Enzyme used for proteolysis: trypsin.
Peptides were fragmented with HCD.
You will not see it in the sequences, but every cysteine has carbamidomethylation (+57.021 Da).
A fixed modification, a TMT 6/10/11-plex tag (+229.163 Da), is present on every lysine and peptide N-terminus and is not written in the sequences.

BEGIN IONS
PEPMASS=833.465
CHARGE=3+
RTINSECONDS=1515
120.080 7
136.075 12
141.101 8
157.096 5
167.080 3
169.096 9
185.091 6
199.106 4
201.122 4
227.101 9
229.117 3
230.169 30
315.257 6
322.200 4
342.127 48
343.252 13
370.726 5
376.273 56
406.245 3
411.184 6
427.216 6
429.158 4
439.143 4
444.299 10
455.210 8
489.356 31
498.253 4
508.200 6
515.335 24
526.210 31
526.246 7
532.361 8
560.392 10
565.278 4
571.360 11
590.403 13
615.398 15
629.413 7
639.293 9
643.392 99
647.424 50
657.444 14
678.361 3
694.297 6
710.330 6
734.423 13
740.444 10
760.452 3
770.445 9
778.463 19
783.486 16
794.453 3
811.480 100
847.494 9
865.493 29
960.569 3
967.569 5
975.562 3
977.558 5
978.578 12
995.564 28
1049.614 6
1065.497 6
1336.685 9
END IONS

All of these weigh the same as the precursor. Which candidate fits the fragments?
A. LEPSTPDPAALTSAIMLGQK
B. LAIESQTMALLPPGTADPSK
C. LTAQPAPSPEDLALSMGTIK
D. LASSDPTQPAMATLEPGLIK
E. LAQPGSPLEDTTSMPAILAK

C.

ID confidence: firm
Labelled peaks:
m/z 141.101: int PA-CO
m/z 157.096: int PS-CO
m/z 167.080: int PS-H2O
m/z 169.096: int PA
m/z 185.091: int PS
m/z 199.106: int PE-CO
m/z 201.122: int LS
m/z 227.101: int PE
m/z 229.117: int DL
m/z 230.169: cleaved tag
m/z 315.257: a1
m/z 342.127: int PED
m/z 343.252: b1
m/z 376.273: y1
m/z 411.184: int PSPE
m/z 429.158: int SPED
m/z 444.299: b2
m/z 455.210: int PEDL
m/z 489.356: y2
m/z 515.335: b3
m/z 526.210: int PSPED
m/z 526.246: int PEDLA
m/z 590.403: y3
m/z 615.398: a4
m/z 629.413: y4-H2O
m/z 639.293: int PSPEDL
m/z 643.392: b4
m/z 647.424: y4
m/z 740.444: b5
m/z 760.452: y5-H2O
m/z 778.463: y5
m/z 783.486: a6
m/z 794.453: b6-NH3
m/z 811.480: b6
m/z 865.493: y6
m/z 960.569: y7-H2O
m/z 967.569: a8
m/z 977.558: b8-H2O
m/z 978.578: y7
m/z 995.564: b8
m/z 1049.614: y8
m/z 1336.685: b11